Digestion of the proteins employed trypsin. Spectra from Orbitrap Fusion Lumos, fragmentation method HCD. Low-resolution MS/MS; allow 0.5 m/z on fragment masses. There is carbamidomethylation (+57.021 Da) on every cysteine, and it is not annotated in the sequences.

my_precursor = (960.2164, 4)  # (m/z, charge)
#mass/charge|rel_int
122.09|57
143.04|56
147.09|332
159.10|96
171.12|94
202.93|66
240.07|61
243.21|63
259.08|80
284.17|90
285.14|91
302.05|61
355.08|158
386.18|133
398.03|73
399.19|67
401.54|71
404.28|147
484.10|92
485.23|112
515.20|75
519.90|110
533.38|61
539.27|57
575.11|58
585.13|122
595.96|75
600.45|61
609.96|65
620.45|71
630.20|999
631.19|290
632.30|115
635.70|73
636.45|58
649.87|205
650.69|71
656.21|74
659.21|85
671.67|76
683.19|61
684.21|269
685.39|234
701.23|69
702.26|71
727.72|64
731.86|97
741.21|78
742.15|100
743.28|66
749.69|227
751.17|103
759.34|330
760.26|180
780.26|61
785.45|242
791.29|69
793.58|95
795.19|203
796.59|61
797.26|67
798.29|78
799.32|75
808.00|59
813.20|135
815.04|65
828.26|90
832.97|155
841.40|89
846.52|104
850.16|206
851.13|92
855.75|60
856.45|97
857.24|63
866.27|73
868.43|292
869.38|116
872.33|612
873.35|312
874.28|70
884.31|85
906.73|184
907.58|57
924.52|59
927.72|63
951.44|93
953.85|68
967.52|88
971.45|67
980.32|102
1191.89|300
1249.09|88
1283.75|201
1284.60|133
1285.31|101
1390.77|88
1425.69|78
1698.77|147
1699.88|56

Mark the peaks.
147.09 [y1 +K] | 404.28 [y3 +QE] | 533.38 [y4 +E] | 630.20 [y5 +P] | 759.34 [y6 +E] | 872.33 [y7 +L] | 971.45 [y8 +V] | 793.58 [y14^2+] | 828.26 [b7] | 649.87 [b11^2+] | 749.69 [b13^2+ +AE] | 785.45 [b14^2+ +A] | 1698.77 [b15 +E] | 1191.89 [b21^2+] | 1283.75 [b23^2+ +LA] | 856.45 [b23^3+] | 1390.77 [b25^2+ +VD] | 259.08 [y2-NH3] | 386.18 [y3-H2O] | 240.07 [b2-H2O] | 850.16 [b15^2+ or b23-H2O^3+] | 631.19 [y5 M+1] | 760.26 [y6 M+1] | 873.35 [y7 M+1] | 1699.88 [b15 M+1]

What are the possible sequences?
EQTRTPDEVLEAEAEPKAEEELAVDSVLEPEQEK (99%)